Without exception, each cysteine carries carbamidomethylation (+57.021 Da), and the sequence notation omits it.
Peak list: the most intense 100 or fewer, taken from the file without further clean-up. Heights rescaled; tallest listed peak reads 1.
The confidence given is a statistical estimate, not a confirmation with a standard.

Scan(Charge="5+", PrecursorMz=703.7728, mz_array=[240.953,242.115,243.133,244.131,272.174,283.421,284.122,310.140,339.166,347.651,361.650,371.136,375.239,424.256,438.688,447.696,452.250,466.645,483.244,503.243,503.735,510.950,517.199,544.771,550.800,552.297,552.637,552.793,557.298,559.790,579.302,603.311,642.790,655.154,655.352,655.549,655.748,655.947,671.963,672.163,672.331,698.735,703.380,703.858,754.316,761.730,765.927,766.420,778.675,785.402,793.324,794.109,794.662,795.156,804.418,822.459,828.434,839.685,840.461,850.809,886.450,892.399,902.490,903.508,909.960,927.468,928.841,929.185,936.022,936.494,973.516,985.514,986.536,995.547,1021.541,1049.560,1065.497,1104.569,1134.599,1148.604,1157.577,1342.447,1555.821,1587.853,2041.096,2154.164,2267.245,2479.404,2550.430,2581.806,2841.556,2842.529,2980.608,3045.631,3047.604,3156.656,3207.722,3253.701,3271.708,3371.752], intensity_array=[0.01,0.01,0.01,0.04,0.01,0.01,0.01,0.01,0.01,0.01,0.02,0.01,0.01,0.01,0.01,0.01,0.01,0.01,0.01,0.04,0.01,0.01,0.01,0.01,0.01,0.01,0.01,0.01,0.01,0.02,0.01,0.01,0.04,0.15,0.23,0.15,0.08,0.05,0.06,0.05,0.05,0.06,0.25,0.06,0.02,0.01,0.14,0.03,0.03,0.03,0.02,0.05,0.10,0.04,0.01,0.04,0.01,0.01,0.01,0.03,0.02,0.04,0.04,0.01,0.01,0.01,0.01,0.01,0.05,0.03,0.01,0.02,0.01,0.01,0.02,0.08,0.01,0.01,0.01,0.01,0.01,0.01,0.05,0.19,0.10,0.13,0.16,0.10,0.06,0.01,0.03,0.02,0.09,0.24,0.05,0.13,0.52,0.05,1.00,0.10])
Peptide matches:
1. AATPEGM(ox)GPHAVILLAVSERPFHQAVEYVRPR - strong
Modified residues: oxidation on M7 | Mass error: -0.8 ppm | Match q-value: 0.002 | From protein: alcohol dehydrogenase (SMACR_02442, A0A8S8ZTK0) | Order taken from the database: A2-T3, G6-M7, P9-H10, S18-E19, R20-R30, P31-R32
Labelled peaks: [(244.13, "b3"), (272.17, "y2"), (284.12, "internal PEG"), (550.80, "y9-NH3^2"), (552.30, "y13^3"), (552.64, "y13^3 13C"), (655.15, "y29^5"), (655.35, "y29^5 13C"), (655.55, "y29^5 13C2"), (655.75, "y29^5 13C3"), (672.33, "b14-H2O^2"), (794.11, "y20^3"), (850.81, "y22^3"), (927.47, "y15-NH3^2"), (928.84, "y24^3"), (929.19, "y24^3 13C"), (936.02, "y15^2"), (985.51, "y16^2"), (1148.60, "y31^3"), (1555.82, "y28-CH4SO^2"), (1587.85, "y28^2"), (2041.10, "y17"), (2154.16, "y18"), (2267.25, "y19"), (2479.40, "y21"), (2550.43, "y22"), (2841.56, "y25"), (2842.53, "y25 13C"), (3045.63, "y27"), (3156.66, "y28-H2O"), (3207.72, "y29-CH4SO"), (3253.70, "y29-H2O"), (3271.71, "y29")]

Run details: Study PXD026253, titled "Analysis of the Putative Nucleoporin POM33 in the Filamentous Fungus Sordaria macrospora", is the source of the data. The sample under study is from Sordaria macrospora. Sample conditions: material: mycelium; medium: biomalt maize medium (BMM), liquid; time: 3 days growth; extract: anti-TagRFP-T pulldown, in-gel tryptic digest. Proteins were cut into peptides with trypsin. Instrument used: Q Exactive HF. Fragment peaks have been charge-reduced to 1+ wherever their charge could be determined.